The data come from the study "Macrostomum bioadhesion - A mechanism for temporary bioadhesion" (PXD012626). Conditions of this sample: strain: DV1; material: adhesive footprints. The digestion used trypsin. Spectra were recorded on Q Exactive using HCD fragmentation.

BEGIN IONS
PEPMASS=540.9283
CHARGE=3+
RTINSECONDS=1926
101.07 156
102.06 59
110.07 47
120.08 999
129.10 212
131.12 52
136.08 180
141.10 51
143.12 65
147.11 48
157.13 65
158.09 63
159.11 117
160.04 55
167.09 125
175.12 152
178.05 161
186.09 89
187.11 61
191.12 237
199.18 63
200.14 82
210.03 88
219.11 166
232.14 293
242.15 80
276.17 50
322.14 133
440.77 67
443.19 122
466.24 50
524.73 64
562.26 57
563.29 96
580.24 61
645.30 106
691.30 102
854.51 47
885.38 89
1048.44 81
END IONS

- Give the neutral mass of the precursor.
  Multiplying (m/z − 1.00728) by 3 gives a neutral mass of 1619.763 Da.

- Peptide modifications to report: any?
  Yes, carbamidomethylation on H7.

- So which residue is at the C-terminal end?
  Residue: arginine (R).

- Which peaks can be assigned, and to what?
  101.07	immonium Q
102.06	immonium E
110.07	immonium H
120.08	immonium F
136.08	immonium Y
158.09	y1-NH3
175.12	y1
191.12	a2
219.11	b2
232.14	y2
242.15	int LQ
443.19	y7++
524.73	y8++
562.26	y5
580.24	y9-NH3++
645.30	y10++
691.30	y6
885.38	y7
1048.44	y8

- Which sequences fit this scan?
  * FAILQYH(cam)ETNDGR	very likely, 90%

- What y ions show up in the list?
  y1, y2, y5, y6, y7, y8 and y10.

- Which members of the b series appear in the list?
  b2.

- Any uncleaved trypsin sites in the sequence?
  Zero missed sites.